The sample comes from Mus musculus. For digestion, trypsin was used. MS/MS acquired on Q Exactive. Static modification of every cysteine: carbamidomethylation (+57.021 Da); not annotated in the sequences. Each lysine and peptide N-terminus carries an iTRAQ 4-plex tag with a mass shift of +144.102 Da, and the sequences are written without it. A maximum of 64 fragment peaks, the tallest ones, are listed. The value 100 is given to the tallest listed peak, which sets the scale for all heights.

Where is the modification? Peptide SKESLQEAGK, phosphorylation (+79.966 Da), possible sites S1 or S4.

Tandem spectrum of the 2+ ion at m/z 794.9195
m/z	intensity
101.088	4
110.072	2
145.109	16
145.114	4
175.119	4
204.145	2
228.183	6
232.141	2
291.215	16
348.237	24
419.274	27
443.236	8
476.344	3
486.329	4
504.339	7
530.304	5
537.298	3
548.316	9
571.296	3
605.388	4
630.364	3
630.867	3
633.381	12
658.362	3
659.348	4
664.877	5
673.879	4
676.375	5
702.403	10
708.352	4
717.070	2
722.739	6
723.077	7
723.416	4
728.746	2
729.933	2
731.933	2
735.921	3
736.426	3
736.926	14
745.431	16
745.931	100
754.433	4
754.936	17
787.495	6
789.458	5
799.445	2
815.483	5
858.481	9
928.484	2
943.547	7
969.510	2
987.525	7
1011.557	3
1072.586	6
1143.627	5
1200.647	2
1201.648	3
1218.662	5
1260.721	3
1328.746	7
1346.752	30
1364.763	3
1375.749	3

site: S4 | peptide: SKES(+79.97)LQEAGK. For b1 at 232.141, b2 at 504.339 and b3 at 633.381, S4 gives a match and placement on S1 gives none.

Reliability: high, 99%
Assigned peaks:
145.109 → tag ion
204.145 → a1
232.141 → b1
291.215 → y1
348.237 → y2
419.274 → y3
476.344 → a2
486.329 → b2-H2O
504.339 → b2
530.304 → y4-H2O
548.316 → y4
605.388 → a3
630.364 → y9-H3PO4++
630.867 → y9-H3PO4++ isotope
633.381 → b3
658.362 → y5-H2O
659.348 → y5-NH3
676.375 → y5
702.403 → b4-H3PO4
745.931 → precursor-H3PO4++
789.458 → y6
815.483 → b5-H3PO4
858.481 → y7-H3PO4
943.547 → b6-H3PO4
987.525 → y8-H3PO4
1072.586 → b7-H3PO4
1143.627 → b8-H3PO4
1200.647 → b9-H3PO4
1201.648 → b9-H3PO4 isotope